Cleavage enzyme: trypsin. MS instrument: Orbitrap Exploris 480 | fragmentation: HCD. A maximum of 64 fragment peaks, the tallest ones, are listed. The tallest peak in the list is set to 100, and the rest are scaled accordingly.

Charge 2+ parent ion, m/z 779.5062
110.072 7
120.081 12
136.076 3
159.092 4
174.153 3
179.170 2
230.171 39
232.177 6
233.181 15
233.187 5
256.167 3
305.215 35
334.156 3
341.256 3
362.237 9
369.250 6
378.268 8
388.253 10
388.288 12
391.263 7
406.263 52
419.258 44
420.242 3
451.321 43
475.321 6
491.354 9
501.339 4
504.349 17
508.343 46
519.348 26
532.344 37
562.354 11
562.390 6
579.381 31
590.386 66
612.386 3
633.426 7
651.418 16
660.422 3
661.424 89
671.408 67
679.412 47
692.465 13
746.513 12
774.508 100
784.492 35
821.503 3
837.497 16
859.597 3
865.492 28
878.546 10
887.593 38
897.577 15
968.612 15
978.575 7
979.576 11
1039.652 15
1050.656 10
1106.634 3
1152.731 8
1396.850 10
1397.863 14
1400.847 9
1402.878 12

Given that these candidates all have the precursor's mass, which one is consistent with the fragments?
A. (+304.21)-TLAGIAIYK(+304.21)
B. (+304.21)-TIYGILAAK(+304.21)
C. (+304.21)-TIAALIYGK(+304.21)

C, namely (+304.21)-TIAALIYGK(+304.21). Matches (b and y ions) = 7 for A, 5 for B and 15 for C.

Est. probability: 90%
Fragment ions: imm(Y) 136.076; internal-IAA 256.167; tag ion 305.215; internal-IAAL 369.250; a1 378.268; b1 406.263; y1 451.321; a2 491.354; b2-H2O 501.339; y2 508.343; b2 519.348; a3 562.390; b3 590.386; a4 633.426; b4 661.424; y3 671.408; a5 746.513; b5 774.508; y4 784.492; a6 859.597; b6 887.593; y5 897.577; y6 968.612; y7 1039.652; b7 1050.656; y8 1152.731
Apparently also in the isolation window: (+304.21)-NLFWIQK(+304.21) (2+), giving b2 532.344; y2 579.381; b3 679.412; y3 692.465; b4 865.492; y4 878.546; b5 978.575; b6 1106.634